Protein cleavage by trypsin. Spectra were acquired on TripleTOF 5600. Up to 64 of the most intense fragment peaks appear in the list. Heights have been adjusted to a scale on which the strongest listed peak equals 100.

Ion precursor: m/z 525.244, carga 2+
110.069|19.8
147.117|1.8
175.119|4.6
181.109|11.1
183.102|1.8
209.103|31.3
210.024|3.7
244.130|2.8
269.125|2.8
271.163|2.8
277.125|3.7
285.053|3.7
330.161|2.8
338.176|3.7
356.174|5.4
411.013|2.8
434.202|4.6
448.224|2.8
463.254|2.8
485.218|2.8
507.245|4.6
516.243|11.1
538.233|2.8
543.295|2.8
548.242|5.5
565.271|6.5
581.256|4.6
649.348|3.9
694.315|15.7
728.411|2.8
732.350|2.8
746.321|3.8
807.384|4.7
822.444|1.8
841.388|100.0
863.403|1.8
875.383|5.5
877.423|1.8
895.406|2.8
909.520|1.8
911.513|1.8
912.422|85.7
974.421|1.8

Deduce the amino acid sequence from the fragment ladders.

The uncharged mass of the precursor at m/z 525.244 (2+) is 1048.473 Da.

y ladder, starting at 19.018 for water plus a proton, read from the C-terminus:
y1 175.119: +156.101 = R
y? 565.271: +390.152 = an open gap
y? 694.315: +129.044 = E
y? 841.388: +147.073 = F
y? 912.422: +71.034 = A
Delta (MH+ - last y): 137.06 = H

The b ladder begins at 1.007 (a proton) and is read from the N-terminus:
b2 209.103: +208.096 = maybe A + H; order not shown
b3 356.174: +147.071 = F
b4 485.218: +129.044 = E
b6 746.321: +261.103 = maybe F + N; order not shown
b7 875.383: +129.062 = E
The gap from the last b ion to the whole peptide (MH+, less water) is 156.09, which corresponds to R

Partial sequence: HAFE[261.103]ER.

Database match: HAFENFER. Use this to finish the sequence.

261.103: NF, 261.111 by calculation
Peptide mass: 1048.473 Da (calculated).

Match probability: 99%
Assigned peaks:
m/z 110.069: imm(H)
m/z 175.119: y1
m/z 181.109: a2
m/z 209.103: b2
m/z 356.174: b3
m/z 434.202: y3-NH3
m/z 485.218: b4
m/z 516.243: parent-H2O++
m/z 538.233: int(FENF)
m/z 548.242: y4-NH3
m/z 565.271: y4
m/z 581.256: b5-H2O
m/z 694.315: y5
m/z 746.321: b6
m/z 841.388: y6
m/z 875.383: b7
m/z 895.406: y7-NH3
m/z 912.422: y7